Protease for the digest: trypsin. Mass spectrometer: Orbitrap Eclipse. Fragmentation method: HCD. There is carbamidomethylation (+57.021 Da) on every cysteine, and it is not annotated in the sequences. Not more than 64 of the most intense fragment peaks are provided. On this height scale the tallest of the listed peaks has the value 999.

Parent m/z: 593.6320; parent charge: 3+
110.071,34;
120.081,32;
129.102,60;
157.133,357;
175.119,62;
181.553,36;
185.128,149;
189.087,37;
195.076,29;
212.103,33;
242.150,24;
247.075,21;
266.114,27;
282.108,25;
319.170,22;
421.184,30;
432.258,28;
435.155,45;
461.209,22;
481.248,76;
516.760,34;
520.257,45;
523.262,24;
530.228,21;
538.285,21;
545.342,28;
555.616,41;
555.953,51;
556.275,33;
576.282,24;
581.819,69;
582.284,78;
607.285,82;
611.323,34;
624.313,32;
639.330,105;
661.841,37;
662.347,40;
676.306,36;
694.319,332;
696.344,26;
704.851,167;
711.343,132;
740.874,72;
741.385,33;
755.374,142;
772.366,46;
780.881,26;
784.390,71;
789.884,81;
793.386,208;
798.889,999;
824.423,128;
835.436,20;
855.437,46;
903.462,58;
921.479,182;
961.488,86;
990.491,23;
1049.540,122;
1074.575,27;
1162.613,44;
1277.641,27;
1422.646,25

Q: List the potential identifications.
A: NPSASTFLHLSTNSFR (prob. 99%)

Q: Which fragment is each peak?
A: 175.119 -> y1 | 523.262 -> y4 | 624.313 -> y5 | 711.343 -> y6 | 824.423 -> y7 | 961.488 -> y8 | 481.248 -> y8 2+ | 1074.575 -> y9 | 611.323 -> y10 2+ | 661.841 -> y11 2+ | 740.874 -> y13 2+ | 784.390 -> y14 2+ | 555.616 -> y15 3+ | 212.103 -> b2 | 607.285 -> y5-NH3 | 694.319 -> y6-NH3 | 696.344 -> y12-H2O 2+ | 195.076 -> b2-NH3 | 282.108 -> b3-NH3 | 110.071 -> immonium H | 120.081 -> immonium F | 555.953 -> y15 3+ isotope | 662.347 -> y11 2+ isotope